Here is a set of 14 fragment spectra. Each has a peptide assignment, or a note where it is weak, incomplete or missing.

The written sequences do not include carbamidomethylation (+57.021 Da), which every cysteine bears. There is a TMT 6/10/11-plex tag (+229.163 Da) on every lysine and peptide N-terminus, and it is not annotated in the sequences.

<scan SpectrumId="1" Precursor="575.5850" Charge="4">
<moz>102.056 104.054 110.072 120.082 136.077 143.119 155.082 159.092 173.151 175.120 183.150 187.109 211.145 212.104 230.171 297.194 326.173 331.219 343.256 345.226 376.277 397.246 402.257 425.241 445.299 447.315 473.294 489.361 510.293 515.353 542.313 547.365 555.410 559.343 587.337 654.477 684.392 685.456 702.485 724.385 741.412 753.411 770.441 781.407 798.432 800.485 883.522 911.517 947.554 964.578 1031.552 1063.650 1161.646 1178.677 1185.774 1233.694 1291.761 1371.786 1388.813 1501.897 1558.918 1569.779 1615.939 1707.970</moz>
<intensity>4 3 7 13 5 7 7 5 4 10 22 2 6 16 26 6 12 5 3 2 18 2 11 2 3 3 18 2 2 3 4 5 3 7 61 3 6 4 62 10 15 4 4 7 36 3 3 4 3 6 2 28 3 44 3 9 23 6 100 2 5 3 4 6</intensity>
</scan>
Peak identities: 376.277 y1 +K, 702.485 y4 +GIR, 964.578 y6 +FD, 1063.650 y7 +V, 1178.677 y8 +D, 1291.761 y9 +I, 1388.813 y10 +P, 1501.897 y11 +L, 1558.918 y12 +G, 1615.939 y13 +G, 331.219 b1 +T, 402.257 b2 +A, 473.294 b3 +A, 587.337 b4 +N, 684.392 b5 +P, 741.412 b6 +G, 798.432 b7 +G, 911.517 b8 +L, 515.353 y2-NH3, 685.456 y4-NH3, 800.485 y5-NH3, 947.554 y6-NH3, 1161.646 y8-NH3, 1371.786 y10-NH3, 724.385 b6-NH3, 781.407 b7-NH3, 445.299 a3, 559.343 a4, 770.441 a7, 883.522 a8, 155.082 int. PG, 183.150 int. LP-CO, 211.145 int. LP, 212.104 int. NP, 326.173 int. PID, 425.241 int. PIDV, 120.082 imm(F), 230.171 tag ion
Candidate sequences: {"TAANPGGLPIDVFDGIRK": "99%"}

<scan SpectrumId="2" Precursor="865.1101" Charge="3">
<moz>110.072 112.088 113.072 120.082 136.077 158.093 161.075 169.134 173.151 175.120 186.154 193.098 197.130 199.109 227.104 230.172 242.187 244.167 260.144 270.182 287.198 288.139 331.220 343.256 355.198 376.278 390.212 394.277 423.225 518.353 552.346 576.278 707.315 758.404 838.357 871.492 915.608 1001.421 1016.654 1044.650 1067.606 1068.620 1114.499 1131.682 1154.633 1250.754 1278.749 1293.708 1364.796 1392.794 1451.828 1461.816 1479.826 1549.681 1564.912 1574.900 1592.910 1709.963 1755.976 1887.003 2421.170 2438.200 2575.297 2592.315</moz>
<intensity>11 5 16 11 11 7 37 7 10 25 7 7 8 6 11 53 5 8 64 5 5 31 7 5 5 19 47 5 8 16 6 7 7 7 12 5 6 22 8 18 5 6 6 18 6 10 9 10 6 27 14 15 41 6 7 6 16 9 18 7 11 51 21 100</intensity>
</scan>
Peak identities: 175.120 y1 +R, 390.212 y4 +SGA, 576.278 y6 +AD, 707.315 y7 +M, 838.357 y8 +M, 1001.421 y9 +Y, 1114.499 y10 +I, 1549.681 y14, 331.220 b1 +T, 394.277 b3^2+ +VK, 915.608 b4 +Q, 1044.650 b5 +E, 1131.682 b6 +S, 1278.749 b7 +F, 1392.794 b8 +N, 1479.826 b9 +S, 1592.910 b10 +I, 1755.976 b11 +Y, 1887.003 b12 +M, 158.093 y1-NH3, 1461.816 b9-H2O, 1574.900 b10-H2O, 1016.654 a5, 1250.754 a7, 1364.796 a8, 1451.828 a9, 1564.912 a10, 112.088 imm(R-NH3), 120.082 imm(F), 136.077 imm(Y), 230.172 tag ion
Candidate sequences: {"TVKQESFNSIYMMADSGAR": "99%"}

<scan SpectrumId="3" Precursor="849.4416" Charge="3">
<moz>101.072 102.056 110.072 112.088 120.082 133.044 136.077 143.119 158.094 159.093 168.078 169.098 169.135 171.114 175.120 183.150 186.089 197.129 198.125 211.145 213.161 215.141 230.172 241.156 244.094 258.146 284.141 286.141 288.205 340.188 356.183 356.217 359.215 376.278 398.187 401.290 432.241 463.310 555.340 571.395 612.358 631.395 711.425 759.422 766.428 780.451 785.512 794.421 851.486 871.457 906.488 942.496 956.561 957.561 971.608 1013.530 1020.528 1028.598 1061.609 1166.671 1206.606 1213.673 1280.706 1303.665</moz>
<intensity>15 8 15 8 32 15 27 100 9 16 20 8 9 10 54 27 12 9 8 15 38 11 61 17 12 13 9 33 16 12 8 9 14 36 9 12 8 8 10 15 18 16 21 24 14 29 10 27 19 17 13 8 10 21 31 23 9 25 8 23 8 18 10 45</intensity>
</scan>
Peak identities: 175.120 y1 +R, 759.422 y7, 906.488 y8 +F, 1020.528 y9 +N, 1206.606 y10 +W, 359.215 b1 +E, 555.340 b3 +PV, 612.358 b4 +G, 711.425 b5 +V, 871.457 b6 +C, 942.496 b7 +A, 1013.530 b8 +A, 158.094 y1-NH3, 102.056 imm(E), 112.088 imm(R-NH3), 120.082 imm(F), 133.044 imm(C(cam)), 159.093 imm(W), 230.172 tag ion
Candidate sequences: {"EPVGVCAAITP(+15.99)WNFPAAMITR": "50%", "EPVGVCAAITPW(+15.99)NFPAAMITR": "45%"}
Too few site-determining ions to place the modification firmly.

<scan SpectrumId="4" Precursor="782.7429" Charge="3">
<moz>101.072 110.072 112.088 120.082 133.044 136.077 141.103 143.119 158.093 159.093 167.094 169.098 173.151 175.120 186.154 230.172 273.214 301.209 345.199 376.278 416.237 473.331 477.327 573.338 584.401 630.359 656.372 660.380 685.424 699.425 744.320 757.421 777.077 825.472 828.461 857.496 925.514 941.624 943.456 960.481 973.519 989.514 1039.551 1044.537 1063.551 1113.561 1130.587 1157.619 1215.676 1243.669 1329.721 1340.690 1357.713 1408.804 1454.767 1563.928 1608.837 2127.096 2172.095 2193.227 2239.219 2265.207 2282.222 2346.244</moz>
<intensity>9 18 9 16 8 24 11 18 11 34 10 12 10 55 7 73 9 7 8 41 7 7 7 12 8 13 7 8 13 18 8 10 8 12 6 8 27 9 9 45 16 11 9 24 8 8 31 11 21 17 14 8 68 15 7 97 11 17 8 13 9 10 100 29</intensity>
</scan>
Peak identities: 175.120 y1 +R, 573.338 y5, 989.514 y9, 301.209 b1 +A, 685.424 b4 +IRD, 960.481 b6 +CD, 1130.587 b8 +LG, 1243.669 b9 +L, 1357.713 b10 +N, 1454.767 b11 +P, 2172.095 b18, 158.093 y1-NH3, 656.372 y6-CH4SO, 757.421 y7-CH4SO, 828.461 y8-CH4SO, 925.514 y9-CH4SO, 1039.551 y10-CH4SO, 943.456 b6-NH3, 1113.561 b8-NH3, 1340.690 b10-NH3, 1608.837 b13-H2O, 273.214 a1, 1215.676 a9, 1329.721 a10, 777.077 precursor-NH3^3+, 112.088 imm(R-NH3), 133.044 imm(C(cam)), 230.172 tag ion
Candidate sequences: {"AIRDCDLGLNPATM(+15.99)GEVIR": "99%"}

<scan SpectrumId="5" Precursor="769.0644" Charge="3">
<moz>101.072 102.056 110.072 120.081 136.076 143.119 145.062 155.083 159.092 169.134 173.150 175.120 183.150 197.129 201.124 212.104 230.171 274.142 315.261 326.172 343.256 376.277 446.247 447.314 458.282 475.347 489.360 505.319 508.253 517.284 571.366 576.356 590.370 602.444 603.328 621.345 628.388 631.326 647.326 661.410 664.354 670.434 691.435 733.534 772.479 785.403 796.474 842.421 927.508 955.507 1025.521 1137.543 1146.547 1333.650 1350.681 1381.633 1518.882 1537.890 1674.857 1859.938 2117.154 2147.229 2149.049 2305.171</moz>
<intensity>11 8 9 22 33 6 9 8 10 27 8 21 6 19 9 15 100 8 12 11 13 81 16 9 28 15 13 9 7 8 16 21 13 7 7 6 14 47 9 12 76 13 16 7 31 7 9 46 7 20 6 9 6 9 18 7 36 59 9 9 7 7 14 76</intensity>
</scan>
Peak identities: 175.120 y1 +R, 664.354 y5, 1025.521 y8 +VFD, 1350.681 y11 +PVE, 1674.857 y15, 1859.938 y17 +AN, 446.247 b2 +TD, 517.284 b3 +A, 631.326 b4 +N, 785.403 b6 +PG, 842.421 b7 +G, 955.507 b8 +L, 647.326 y5-NH3, 1137.543 y9-NH3, 1333.650 y11-NH3, 603.328 a4, 927.508 a8, 2305.171 precursor, 212.104 int. PGG, 326.172 int. PVE, 102.056 imm(E), 120.081 imm(F), 230.171 tag ion
Candidate sequences: {"TDANPGGLPVEVFDGFRER": "99%"}

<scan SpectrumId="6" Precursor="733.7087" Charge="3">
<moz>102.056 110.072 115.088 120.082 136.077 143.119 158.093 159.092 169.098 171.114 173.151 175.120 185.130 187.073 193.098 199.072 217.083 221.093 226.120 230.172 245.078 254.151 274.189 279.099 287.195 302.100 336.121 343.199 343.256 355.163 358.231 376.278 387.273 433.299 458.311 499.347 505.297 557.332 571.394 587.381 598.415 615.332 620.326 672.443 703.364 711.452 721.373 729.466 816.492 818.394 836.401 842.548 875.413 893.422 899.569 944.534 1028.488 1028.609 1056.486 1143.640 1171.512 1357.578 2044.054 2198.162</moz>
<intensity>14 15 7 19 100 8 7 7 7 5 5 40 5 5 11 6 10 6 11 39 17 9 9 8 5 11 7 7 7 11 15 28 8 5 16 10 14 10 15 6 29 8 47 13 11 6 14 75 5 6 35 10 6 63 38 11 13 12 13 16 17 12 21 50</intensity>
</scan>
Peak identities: 175.120 y1 +R, 274.189 y2 +V, 387.273 y3 +L, 458.311 y4 +A, 571.394 y5 +L, 672.443 y6 +T, 729.466 y7 +G, 842.548 y8 +L, 899.569 y9 +G, 1028.609 y10 +E, 1143.640 y11 +D, 287.195 b1 +G, 358.231 b2 +A, 505.297 b3 +F, 620.326 b4 +D, 721.373 b5 +T, 836.401 b6 +D, 893.422 b7 +G, 1056.486 b8 +Y, 1171.512 b9 +D, 1357.578 b11 +EG, 158.093 y1-NH3, 711.452 y7-H2O, 703.364 b5-H2O, 818.394 b6-H2O, 875.413 b7-H2O, 1028.488 a8, 143.119 int. GL-CO, 171.114 int. GL, 185.130 int. LA, 187.073 int. EG, 193.098 int. GY-CO, 199.072 int. DT-H2O, 217.083 int. DT, 221.093 int. GY, 245.078 int. DE, 279.099 int. YD, 302.100 int. DEG, 336.121 int. DGY, 343.199 int. GTLA, 102.056 imm(E), 120.082 imm(F), 136.077 imm(Y), 230.172 tag ion
Candidate sequences: {"GAFDTDGYDEGLGTLALVR": "99%"}

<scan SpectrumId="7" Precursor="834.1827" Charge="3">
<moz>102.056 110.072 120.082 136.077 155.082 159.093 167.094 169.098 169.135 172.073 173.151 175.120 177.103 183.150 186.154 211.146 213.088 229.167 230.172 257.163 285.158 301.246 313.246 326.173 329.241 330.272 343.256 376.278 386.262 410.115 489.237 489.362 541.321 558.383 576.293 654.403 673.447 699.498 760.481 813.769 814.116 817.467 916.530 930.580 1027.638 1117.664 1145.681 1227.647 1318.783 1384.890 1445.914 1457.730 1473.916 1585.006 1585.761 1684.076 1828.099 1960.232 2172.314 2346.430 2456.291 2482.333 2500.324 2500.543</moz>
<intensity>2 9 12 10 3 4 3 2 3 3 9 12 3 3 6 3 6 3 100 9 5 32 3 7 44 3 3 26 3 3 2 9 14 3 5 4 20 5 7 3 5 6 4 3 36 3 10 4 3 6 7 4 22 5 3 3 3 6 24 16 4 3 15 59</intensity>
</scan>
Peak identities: 376.278 y1 +K, 489.362 y2 +I, 673.447 y4 +PS, 760.481 y5 +S, 930.580 y7 +GL, 1027.638 y8 +P, 1384.890 y9 +K, 1585.006 y11 +SL, 1684.076 y12 +V, 1960.232 y14 +LY, 2172.314 y16 +PD, 329.241 b1 +V, 541.321 b3 +PD, 654.403 b4 +L, 817.467 b5 +Y, 916.530 b6 +V, 1473.916 b9 +SLK, 1828.099 b13, 558.383 y3-H2O, 301.246 a1, 1445.914 a9, 2500.543 precursor, 155.082 int. PG, 213.088 int. PD, 326.173 int. PDL, 489.237 int. PDLY, 136.077 imm(Y), 230.172 tag ion
Candidate sequences: {"VPDLYVSLKPGLSPSIK": "99%"}

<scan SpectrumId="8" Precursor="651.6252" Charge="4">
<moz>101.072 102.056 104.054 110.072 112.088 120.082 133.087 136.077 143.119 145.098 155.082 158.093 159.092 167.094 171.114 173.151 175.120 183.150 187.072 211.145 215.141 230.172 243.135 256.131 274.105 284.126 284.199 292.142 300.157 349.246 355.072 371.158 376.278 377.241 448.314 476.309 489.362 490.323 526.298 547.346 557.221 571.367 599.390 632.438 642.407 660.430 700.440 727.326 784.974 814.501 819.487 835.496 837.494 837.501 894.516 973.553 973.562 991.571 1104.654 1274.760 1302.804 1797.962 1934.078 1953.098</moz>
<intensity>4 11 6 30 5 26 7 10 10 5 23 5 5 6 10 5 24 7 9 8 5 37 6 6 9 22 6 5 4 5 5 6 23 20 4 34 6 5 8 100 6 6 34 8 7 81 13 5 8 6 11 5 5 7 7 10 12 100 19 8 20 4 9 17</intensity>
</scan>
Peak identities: 175.120 y1 +R, 599.390 y5, 700.440 y6 +T, 837.494 y7 +H, 894.516 y8 +G, 991.571 y9 +P, 1104.654 y10 +L, 1274.760 y12 +GI, 377.241 b1 +F, 476.309 b2 +V, 547.346 b3 +A, 660.430 b4 +L, 814.501 b6 +PG, 158.093 y1-NH3, 819.487 y7-H2O, 973.562 y9-H2O, 349.246 a1, 448.314 a2, 632.438 a4, 143.119 int. VA-CO, 155.082 int. PG, 171.114 int. VA, 183.150 int. LP-CO, 187.072 int. GE, 211.145 int. LP, 215.141 int. IT, 243.135 int. EL, 274.105 int. GES, 284.126 int. PGE, 284.199 int. VAL, 292.142 int. PGH, 300.157 int. GEL, 371.158 int. PGES, 557.221 int. PGESGE, 102.056 imm(E), 110.072 imm(H), 112.088 imm(R-NH3), 120.082 imm(F), 230.172 tag ion
Candidate sequences: {"FVALPGESGELGILPGHTPLITR": "99%"}

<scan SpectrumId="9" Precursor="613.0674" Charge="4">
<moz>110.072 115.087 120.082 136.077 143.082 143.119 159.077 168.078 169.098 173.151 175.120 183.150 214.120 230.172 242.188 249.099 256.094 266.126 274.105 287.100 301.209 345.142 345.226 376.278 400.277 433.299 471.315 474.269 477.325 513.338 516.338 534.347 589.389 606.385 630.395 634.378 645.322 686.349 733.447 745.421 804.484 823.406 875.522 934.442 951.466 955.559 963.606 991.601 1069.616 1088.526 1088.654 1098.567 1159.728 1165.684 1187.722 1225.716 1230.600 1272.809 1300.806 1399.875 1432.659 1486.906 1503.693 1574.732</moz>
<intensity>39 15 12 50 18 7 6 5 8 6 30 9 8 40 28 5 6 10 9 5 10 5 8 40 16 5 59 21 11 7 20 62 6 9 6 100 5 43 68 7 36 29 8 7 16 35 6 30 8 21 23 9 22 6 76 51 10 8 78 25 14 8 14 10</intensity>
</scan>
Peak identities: 175.120 y1 +R, 345.226 y3 +AV, 474.269 y4 +E, 686.349 y6 +PD, 823.406 y7 +H, 951.466 y8 +Q, 1088.526 y9 +H, 1230.600 y11 +AA, 1432.659 y13 +SD, 1503.693 y14 +A, 1574.732 y15 +A, 301.209 b1 +A, 400.277 b2 +V, 471.315 b3 +A, 634.378 b4 +Y, 733.447 b5 +V, 804.484 b6 +A, 875.522 b7 +A, 934.442 y8-NH3, 606.385 a4, 115.087 int. AA-CO, 143.082 int. AA, 159.077 int. AS, 214.120 int. AAA, 256.094 int. ASD-H2O, 266.126 int. HQ, 274.105 int. ASD, 345.142 int. AASD, 110.072 imm(H), 136.077 imm(Y), 230.172 tag ion
Candidate sequences: {"AVAYVAAAASDAAHQHPDEAVR": "99%"}

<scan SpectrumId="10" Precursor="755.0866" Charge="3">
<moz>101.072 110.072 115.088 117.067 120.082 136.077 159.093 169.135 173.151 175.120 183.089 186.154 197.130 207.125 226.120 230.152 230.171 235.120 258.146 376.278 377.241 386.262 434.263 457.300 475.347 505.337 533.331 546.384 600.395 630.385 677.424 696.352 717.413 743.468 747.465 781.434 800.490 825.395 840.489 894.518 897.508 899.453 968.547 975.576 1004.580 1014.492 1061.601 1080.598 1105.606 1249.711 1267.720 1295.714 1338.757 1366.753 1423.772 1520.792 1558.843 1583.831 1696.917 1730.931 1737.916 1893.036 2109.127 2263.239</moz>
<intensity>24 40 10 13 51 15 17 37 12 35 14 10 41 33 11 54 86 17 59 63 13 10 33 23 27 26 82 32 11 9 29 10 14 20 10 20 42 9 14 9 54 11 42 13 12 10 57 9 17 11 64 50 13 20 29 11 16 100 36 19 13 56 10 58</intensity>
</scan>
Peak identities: 376.278 y1 +K, 475.347 y2 +V, 546.384 y3 +A, 677.424 y4 +M, 840.489 y5 +Y, 897.508 y6 +G, 968.547 y7 +A, 1105.606 y8 +H, 1520.792 y13, 1730.931 y15 +PL, 377.241 b1 +F, 434.263 b2 +G, 533.331 b3 +V, 630.385 b4 +P, 743.468 b5 +L, 800.490 b6 +G, 1004.580 b8 +FG, 1061.601 b9 +G, 1295.714 b11 +PH, 1366.753 b12 +A, 1423.772 b13 +G, 505.337 a3, 1267.720 a11, 1338.757 a12, 169.135 int. VP-CO, 197.130 int. VP, 207.125 int. PH-CO, 235.120 int. PH, 110.072 imm(H), 120.082 imm(F), 136.077 imm(Y), 230.171 tag ion
Candidate sequences: {"FGVPLGFGGPHAGYMAVK": "99%"}

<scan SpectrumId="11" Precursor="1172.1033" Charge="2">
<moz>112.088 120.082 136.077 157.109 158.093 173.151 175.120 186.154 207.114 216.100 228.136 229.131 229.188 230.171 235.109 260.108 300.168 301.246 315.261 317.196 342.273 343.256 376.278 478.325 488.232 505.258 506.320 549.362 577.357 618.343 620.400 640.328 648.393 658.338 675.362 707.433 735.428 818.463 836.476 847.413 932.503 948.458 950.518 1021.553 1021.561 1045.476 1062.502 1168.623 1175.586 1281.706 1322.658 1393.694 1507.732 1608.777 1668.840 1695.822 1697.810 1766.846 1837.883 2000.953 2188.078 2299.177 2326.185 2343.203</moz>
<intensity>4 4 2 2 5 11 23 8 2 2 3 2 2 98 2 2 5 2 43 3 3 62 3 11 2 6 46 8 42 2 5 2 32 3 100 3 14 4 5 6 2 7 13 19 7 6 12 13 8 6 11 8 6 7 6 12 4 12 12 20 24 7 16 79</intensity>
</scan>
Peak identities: 175.120 y1 +R, 317.196 y3 +AA, 505.258 y5 +GM, 618.343 y6 +L, 675.362 y7 +G, 847.413 y9 +GD, 948.458 y10 +T, 1062.502 y11 +N, 1175.586 y12 +I, 1322.658 y13 +F, 1393.694 y14 +A, 1507.732 y15 +N, 1608.777 y16 +T, 1695.822 y17 +S, 1766.846 y18 +A, 1837.883 y19 +A, 2000.953 y20 +Y, 343.256 b1 +I, 506.320 b2 +Y, 577.357 b3 +A, 648.393 b4 +A, 735.428 b5 +S, 836.476 b6 +T, 950.518 b7 +N, 1021.553 b8 +A, 1168.623 b9 +F, 1281.706 b10 +I, 1668.840 b14, 157.109 y1-H2O, 158.093 y1-NH3, 229.131 y2-NH3, 300.168 y3-NH3, 488.232 y5-NH3, 658.338 y7-NH3, 1045.476 y11-NH3, 818.463 b6-H2O, 932.503 b7-H2O, 315.261 a1, 478.325 a2, 549.362 a3, 620.400 a4, 707.433 a5, 2343.203 precursor, 207.114 int. YA-CO, 216.100 int. TN, 228.136 int. IN, 235.109 int. YA, 260.108 int. GMA, 112.088 imm(R-NH3), 120.082 imm(F), 136.077 imm(Y), 230.171 tag ion
Candidate sequences: {"IYAASTNAFINTGDGLGMAAR": "99%"}

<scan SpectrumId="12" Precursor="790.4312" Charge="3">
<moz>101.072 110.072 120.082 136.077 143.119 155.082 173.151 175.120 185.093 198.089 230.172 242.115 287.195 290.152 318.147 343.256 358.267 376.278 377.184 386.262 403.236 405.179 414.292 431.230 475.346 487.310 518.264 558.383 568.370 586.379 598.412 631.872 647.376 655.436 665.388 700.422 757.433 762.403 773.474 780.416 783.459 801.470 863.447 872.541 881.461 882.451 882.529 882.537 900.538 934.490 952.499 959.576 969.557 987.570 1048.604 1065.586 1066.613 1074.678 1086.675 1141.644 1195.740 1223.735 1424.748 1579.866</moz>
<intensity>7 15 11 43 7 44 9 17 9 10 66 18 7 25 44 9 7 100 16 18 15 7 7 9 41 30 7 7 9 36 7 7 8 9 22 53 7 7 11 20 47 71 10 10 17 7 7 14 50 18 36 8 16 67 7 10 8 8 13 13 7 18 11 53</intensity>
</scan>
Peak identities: 376.278 y1 +K, 475.346 y2 +V, 343.256 b1 +I, 414.292 b2 +A, 598.412 b4 +IA, 655.436 b5 +G, 358.267 y1-H2O, 1066.613 b10-CH4SO, 101.072 imm(Q), 136.077 imm(Y), 230.172 tag ion
Candidate sequences: {"IAIAGPM(+15.99)SGSVAQYGDMVK": "75%", "IAIAGPMSGSVAQYGDM(+15.99)VK": "10%"}
Too few site-determining ions to place the modification firmly.

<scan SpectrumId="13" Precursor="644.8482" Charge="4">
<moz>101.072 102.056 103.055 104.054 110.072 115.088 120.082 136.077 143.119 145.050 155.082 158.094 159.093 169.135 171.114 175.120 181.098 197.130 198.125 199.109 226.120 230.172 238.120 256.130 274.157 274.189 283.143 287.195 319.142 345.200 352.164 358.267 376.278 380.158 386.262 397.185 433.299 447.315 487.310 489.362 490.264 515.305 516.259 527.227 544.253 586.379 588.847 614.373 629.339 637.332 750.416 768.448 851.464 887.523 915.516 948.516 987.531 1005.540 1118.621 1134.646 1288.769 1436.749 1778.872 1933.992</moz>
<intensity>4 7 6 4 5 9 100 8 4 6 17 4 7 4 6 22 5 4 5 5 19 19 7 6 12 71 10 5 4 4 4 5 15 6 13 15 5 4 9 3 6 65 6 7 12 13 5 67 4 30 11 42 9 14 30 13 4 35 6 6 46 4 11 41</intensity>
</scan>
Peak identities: 175.120 y1 +R, 274.189 y2 +V, 490.264 y4 +TD, 637.332 y5 +F, 750.416 y6 +I, 851.464 y7 +T, 948.516 y8 +P, 1005.540 y9 +G, 1118.621 y10 +I, 1436.749 y13 +GNF, 287.195 b1 +G, 386.262 b2 +V, 515.305 b3 +E, 614.373 b4 +V, 768.448 b6 +PG, 915.516 b7 +F, 158.094 y1-NH3, 987.531 y9-H2O, 358.267 a2, 487.310 a3, 586.379 a4, 887.523 a7, 143.119 int. IG-CO, 155.082 int. PG, 169.135 int. VP-CO, 171.114 int. IG, 181.098 int. PT-H2O, 197.130 int. VP, 198.125 int. PQ-CO, 199.109 int. PT, 226.120 int. PQ, 238.120 int. GPT-H2O, 256.130 int. GPT, 283.143 int. PQG, 319.142 int. GNF, 397.185 int. PQGN, 544.253 int. PQGNF, 101.072 imm(Q), 102.056 imm(E), 120.082 imm(F), 230.172 tag ion
Candidate sequences: {"GVEVPGFPQGNFIGPTIFTDVR": "99%"}

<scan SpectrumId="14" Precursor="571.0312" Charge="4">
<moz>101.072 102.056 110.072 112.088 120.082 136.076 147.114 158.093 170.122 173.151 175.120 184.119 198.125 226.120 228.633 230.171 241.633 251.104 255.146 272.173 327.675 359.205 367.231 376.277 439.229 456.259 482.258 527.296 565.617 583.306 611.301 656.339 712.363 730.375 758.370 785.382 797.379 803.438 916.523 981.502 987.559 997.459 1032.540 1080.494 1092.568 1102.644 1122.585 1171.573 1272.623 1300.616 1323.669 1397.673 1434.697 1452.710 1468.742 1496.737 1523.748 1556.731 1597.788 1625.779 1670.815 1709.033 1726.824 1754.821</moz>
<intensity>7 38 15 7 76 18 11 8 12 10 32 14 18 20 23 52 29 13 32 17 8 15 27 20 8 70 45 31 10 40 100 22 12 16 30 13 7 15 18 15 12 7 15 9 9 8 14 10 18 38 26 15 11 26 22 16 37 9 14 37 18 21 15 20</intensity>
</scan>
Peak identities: 175.120 y1 +R, 272.173 y2 +P, 359.205 y3 +S, 456.259 y4 +P, 228.633 y4^2+, 527.296 y5 +A, 656.339 y6 +E, 785.382 y7 +E, 981.502 y9 +PV, 1323.669 y12 +GRE, 1452.710 y13 +E, 1523.748 y14 +A, 1670.815 y15 +F, 367.231 b1 +H, 184.119 b1^2+, 482.258 b2 +D, 241.633 b2^2+, 611.301 b3 +E, 758.370 b4 +F, 1171.573 b8, 1300.616 b9 +E, 1397.673 b10 +P, 1496.737 b11 +V, 1625.779 b12 +E, 1754.821 b13 +E, 158.093 y1-NH3, 255.146 y2-NH3, 439.229 y4-NH3, 1434.697 y13-H2O, 997.459 b7-H2O, 583.306 a3, 730.375 a4, 1272.623 a9, 1468.742 a11, 1597.788 a12, 1726.824 a13, 102.056 imm(E), 110.072 imm(H), 112.088 imm(R-NH3), 120.082 imm(F), 230.171 tag ion
Candidate sequences: {"HDEFAEGREPVEEAPSPR": "99%"}

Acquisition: Source organism: Cupriavidus necator H16. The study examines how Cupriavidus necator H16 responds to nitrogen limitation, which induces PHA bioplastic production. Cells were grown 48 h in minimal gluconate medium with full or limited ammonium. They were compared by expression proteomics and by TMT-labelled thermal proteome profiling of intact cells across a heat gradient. Cleavage enzyme: trypsin. The measurements were made on Q Exactive. Processing: isotope clusters collapsed and converted to charge 1; other peaks left as measured.